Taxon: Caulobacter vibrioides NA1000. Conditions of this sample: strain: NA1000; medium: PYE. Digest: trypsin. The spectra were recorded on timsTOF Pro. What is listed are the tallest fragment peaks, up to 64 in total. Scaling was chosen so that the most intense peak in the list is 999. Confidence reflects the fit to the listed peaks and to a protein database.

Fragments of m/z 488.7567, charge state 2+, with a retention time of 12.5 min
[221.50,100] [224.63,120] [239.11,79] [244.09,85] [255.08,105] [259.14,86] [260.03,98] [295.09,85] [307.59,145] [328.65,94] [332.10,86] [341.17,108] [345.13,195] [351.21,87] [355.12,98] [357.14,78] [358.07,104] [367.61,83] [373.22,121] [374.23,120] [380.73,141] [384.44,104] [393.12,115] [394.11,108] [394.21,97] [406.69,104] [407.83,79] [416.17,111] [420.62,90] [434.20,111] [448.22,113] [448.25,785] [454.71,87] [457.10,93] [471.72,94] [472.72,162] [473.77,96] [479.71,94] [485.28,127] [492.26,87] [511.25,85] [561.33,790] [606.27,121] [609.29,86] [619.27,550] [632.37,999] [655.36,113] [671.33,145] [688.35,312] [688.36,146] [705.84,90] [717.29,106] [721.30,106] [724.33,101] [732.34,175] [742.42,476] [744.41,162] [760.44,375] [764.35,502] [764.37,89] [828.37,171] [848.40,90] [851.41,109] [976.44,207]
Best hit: SEQAITATR
How sure: secure
Other contenders: -
Mods: none
Molecular formula: C39H69N13O16
Calculated monoisotopic mass: 975.4985 Da
Precursor mass error: +0.3 ppm
Backbone bonds with an ion: 4 of 8
Protein: ORF6N domain protein (CCNA_03466, A0A0H3CDC7)
Protein positions: 102-110
Organism: Caulobacter vibrioides
Measured neutral mass: 975.499 Da
Stretches of unproven order: S1-E2, T6-R9
Peak assignments:
[221.50,100] [unknown] [224.63,120] [y4++] [239.11,79] [unknown] [244.09,85] [unknown] [255.08,105] [unknown] [259.14,86] [y2-NH3] [260.03,98] [unknown] [295.09,85] [unknown] [307.59,145] [unknown] [328.65,94] [unknown] [332.10,86] [unknown] [341.17,108] [unknown] [345.13,195] [b3] [351.21,87] [unknown] [355.12,98] [unknown] [357.14,78] [unknown] [358.07,104] [unknown] [367.61,83] [unknown] [373.22,121] [unknown] [374.23,120] [unknown] [380.73,141] [y7++] [384.44,104] [unknown] [393.12,115] [unknown] [394.11,108] [unknown] [394.21,97] [unknown] [406.69,104] [unknown] [407.83,79] [unknown] [416.17,111] [b4] [420.62,90] [unknown] [434.20,111] [unknown] [448.22,113] [unknown] [448.25,785] [y4] [454.71,87] [unknown] [457.10,93] [unknown] [471.72,94] [unknown] [472.72,162] [unknown] [473.77,96] [unknown] [479.71,94] [unknown] [485.28,127] [unknown] [492.26,87] [unknown] [511.25,85] [b5-H2O] [561.33,790] [y5] [606.27,121] [unknown] [609.29,86] [unknown] [619.27,550] [unknown] [632.37,999] [y6] [655.36,113] [unknown] [671.33,145] [unknown] [688.35,312] [unknown] [688.36,146] [unknown] [705.84,90] [unknown] [717.29,106] [unknown] [721.30,106] [unknown] [724.33,101] [unknown] [732.34,175] [unknown] [742.42,476] [y7-H2O] [744.41,162] [unknown] [760.44,375] [y7] [764.35,502] [unknown] [764.37,89] [unknown] [828.37,171] [unknown] [848.40,90] [unknown] [851.41,109] [unknown] [976.44,207] [unknown]